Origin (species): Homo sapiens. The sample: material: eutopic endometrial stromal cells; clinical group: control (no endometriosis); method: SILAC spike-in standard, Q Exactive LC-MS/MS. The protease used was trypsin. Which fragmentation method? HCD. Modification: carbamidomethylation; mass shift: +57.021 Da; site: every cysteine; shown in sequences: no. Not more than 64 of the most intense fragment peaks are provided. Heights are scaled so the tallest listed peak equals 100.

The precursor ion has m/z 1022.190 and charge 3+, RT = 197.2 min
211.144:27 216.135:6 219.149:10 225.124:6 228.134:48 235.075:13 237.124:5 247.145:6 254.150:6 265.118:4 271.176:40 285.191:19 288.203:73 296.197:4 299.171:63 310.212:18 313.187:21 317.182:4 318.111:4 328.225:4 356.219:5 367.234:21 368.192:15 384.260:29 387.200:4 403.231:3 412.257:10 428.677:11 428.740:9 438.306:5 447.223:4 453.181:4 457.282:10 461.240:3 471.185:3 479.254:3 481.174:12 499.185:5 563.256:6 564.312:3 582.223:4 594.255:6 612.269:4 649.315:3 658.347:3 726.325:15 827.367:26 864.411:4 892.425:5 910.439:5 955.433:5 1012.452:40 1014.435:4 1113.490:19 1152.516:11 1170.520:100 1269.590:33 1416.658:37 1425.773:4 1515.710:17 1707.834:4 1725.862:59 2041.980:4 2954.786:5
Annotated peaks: y2+ at 288.203; y3+ at 403.231; y4+ at 563.256; y5+ at 726.325; y6+ at 827.367; y7+ at 955.433; y8+ at 1012.452; y9+ at 1113.490; y10+ at 1170.520; y11+ at 1269.590; y12+ at 1416.658; y13+ at 1515.710; y15+ at 1725.862; b3+ at 228.134; b4+ at 299.171; b5+ at 412.257; b9+ at 910.439; y2-NH3+ at 271.176; y10-H2O+ at 1152.516; y15-H2O+ at 1707.834; b9-H2O+ at 892.425; a5+ at 384.260; int(PI) at 211.144; int(SK) at 216.135; int(VF-CO) at 219.149; int(SM[Oxidation]) at 235.075; int(TY-CO) at 237.124; int(VF) at 247.145; int(TY) at 265.118; int(PIV) at 310.212; int(SKP) at 313.187; int(TSK) at 317.182; int(KPIV) at 438.306; int(PIVF) at 457.282; int(SM[Oxidation]TY) at 499.185
Sequence: VGAAISM[Oxidation]TYITSKPIVFVGTGQTYCDLR
Assignment confidence: near certain, 99%
Formula: C136H218N34O42S2 | Monoisotopic mass: 3063.5409 Da | Explained intensity: 81% | Backbone bonds with an ion: 17 of 27 | Protein: Signal recognition particle receptor subunit alpha (SRPRA, P08240) | Residues: 597-624 | Organism: Homo sapiens | Measured neutral mass: 3063.548 Da